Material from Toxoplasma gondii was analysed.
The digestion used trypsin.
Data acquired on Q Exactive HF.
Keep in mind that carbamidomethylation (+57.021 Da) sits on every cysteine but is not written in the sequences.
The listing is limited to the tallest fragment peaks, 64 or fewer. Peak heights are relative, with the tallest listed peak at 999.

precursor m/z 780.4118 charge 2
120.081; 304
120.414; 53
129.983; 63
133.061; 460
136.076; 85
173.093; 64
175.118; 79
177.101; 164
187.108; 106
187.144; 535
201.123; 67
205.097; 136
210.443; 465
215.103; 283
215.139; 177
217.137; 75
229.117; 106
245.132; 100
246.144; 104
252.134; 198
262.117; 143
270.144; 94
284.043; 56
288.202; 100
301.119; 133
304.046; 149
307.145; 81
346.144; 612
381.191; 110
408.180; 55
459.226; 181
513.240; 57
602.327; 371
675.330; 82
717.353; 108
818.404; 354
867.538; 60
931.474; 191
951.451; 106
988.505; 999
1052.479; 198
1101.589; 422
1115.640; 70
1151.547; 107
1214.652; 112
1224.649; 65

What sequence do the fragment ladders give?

Precursor m/z 780.4118, charge 2+, neutral mass 1558.809 Da.

Stepping through the y ions from the C-terminus, beginning from water plus a proton (19.018):
y1 175.118: +156.100 = R
y2 288.202: +113.084 = L/I
y 602.327: +314.125 = a gap (could be Q + W, in either order)
y 717.353: +115.026 = D
y 818.404: +101.051 = T
y 931.474: +113.070 = L/I
y 988.505: +57.031 = G
y 1101.589: +113.084 = L/I
Taking the last y ion from MH+ leaves 458.23 = unidentified residues

b ladder as read from the N-terminus, with a proton (1.007) as the base:
b2 215.103: +214.096 = a gap (could be D + V, in either order)
b3 346.144: +131.041 = M
b4 459.226: +113.082 = L/I

Putting the steps together: (214.096 Da)MLLGLTD(314.125 Da)LR. This is not a full sequence. L is written for L/I.

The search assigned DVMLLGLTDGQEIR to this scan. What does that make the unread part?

DV accounts for the 214.096 gap (calc. 214.095).
GQE accounts for the 314.125 gap (calc. 314.123).
Calculated mass 1558.802 Da; observed 1558.809 Da.

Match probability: 99%
Assigned peaks:
| m/z | ion |
|---|---|
| 175.12 | y1 |
| 187.11 | a2 |
| 187.14 | LT-CO internal |
| 215.10 | b2 |
| 215.14 | LT internal |
| 217.14 | ML-CO internal |
| 245.13 | ML internal |
| 288.20 | y2 |
| 346.14 | b3 |
| 459.23 | b4 |
| 602.33 | y5 |
| 717.35 | y6 |
| 818.40 | y7 |
| 931.47 | y8 |
| 988.51 | y9 |
| 1101.59 | y10 |